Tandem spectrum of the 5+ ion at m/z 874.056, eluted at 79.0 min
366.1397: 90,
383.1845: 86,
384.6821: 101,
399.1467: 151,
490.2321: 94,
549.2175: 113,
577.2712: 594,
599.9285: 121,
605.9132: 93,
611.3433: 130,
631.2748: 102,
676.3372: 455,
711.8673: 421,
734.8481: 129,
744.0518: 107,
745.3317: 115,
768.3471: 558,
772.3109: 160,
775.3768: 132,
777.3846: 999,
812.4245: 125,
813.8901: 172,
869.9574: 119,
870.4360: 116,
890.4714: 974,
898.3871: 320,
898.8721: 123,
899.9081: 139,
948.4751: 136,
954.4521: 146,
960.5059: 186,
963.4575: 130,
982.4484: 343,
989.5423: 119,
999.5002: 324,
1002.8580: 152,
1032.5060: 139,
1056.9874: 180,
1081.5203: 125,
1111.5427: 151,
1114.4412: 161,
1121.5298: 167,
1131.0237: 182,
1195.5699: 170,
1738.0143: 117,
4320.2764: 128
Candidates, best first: {"DGQERDAPIVNKVVTPLSPPTNLHLEANPDTGVLTVSWER as its M+1 isotope": "85%", "other": "15%"}
Mods: none | Monoisotopic mass: 4364.2401 Da | Bond coverage: 13 of 39 | Protein match: Fibronectin (FN1, P02751) | Protein positions: 1158-1197 | Neutral mass: 4365.244 Da (M+1 peak)
Matched peaks: 777.3846 (y6+), 890.4714 (y7+), 577.2712 (y4+), 676.3372 (y5+), 711.8673 (b13++), 982.4484 (b9+), 960.5059 (b18++), 1195.5699 (b11+), 772.3109 (b7+), 1002.8580 (b28+++), 954.4521 (a9+), 1081.5203 (b10+), 989.5423 (y8+), 870.4360 (prec-NH3^5), 490.2321 (y3+)

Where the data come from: Taxonomy: Homo sapiens. Experimental condition: material: urine; method: MStern blot, Q Exactive, 75 min gradient, DDA. Digestion: trypsin. Fragmentation method: HCD.